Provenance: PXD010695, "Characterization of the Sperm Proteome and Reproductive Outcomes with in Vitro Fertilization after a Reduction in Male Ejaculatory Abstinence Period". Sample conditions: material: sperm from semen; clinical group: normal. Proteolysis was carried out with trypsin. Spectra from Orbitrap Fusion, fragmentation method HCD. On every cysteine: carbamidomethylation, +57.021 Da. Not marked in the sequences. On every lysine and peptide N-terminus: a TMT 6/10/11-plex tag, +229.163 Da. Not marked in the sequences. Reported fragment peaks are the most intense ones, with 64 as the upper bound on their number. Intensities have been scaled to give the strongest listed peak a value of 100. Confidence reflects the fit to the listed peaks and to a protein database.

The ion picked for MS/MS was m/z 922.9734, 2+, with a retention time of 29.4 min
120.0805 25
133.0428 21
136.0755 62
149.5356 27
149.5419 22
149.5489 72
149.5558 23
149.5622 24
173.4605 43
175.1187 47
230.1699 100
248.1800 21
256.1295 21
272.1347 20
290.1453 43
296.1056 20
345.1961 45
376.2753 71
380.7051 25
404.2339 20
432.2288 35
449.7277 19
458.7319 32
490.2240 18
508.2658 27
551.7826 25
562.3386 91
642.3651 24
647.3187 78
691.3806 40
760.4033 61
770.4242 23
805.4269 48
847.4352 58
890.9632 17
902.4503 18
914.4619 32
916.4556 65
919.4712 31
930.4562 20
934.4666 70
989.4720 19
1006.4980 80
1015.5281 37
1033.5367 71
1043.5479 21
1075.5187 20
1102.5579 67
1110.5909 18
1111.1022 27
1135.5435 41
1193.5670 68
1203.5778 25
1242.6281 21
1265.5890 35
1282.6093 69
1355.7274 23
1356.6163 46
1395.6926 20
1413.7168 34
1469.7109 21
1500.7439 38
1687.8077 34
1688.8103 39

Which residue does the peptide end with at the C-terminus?
It is arginine (R).

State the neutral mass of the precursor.
It is 1843.932 Da, since (m/z − 1.00728) × 2 gives that value.

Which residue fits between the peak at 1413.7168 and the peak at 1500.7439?
The step is 87.0271; serine (S) has residue mass 87.0320 and matches it.

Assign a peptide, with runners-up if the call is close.
1) DSPIQCIQAIAEN[Deamidated]R - confident

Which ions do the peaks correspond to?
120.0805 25 none
133.0428 21 imm C(cam)
136.0755 62 none
149.5356 27 none
149.5419 22 none
149.5489 72 none
149.5558 23 none
149.5622 24 none
173.4605 43 none
175.1187 47 y1
230.1699 100 cleaved tag
248.1800 21 none
256.1295 21 none
272.1347 20 y2-H2O
290.1453 43 y2
296.1056 20 none
345.1961 45 b1
376.2753 71 none
380.7051 25 none
404.2339 20 a2
432.2288 35 b2
449.7277 19 none
458.7319 32 none
490.2240 18 y4
508.2658 27 none
551.7826 25 none
562.3386 91 none
642.3651 24 b4
647.3187 78 none
691.3806 40 none
760.4033 61 none
770.4242 23 b5
805.4269 48 none
847.4352 58 none
890.9632 17 none
902.4503 18 none
914.4619 32 p-NH3++
916.4556 65 none
919.4712 31 none
930.4562 20 b6
934.4666 70 none
989.4720 19 none
1006.4980 80 none
1015.5281 37 none
1033.5367 71 none
1043.5479 21 none
1075.5187 20 y9
1102.5579 67 none
1110.5909 18 none
1111.1022 27 none
1135.5435 41 none
1193.5670 68 none
1203.5778 25 y10
1242.6281 21 b9
1265.5890 35 none
1282.6093 69 none
1355.7274 23 b10
1356.6163 46 none
1395.6926 20 y12-H2O
1413.7168 34 y12
1469.7109 21 none
1500.7439 38 y13
1687.8077 34 none
1688.8103 39 none

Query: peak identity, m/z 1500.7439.
That peak, m/z 1500.7439, is y13: the last 13 residues (SPIQCIQAIAENR), charge 1+.

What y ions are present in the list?
y1, y2, y4, y9, y10, y12 and y13.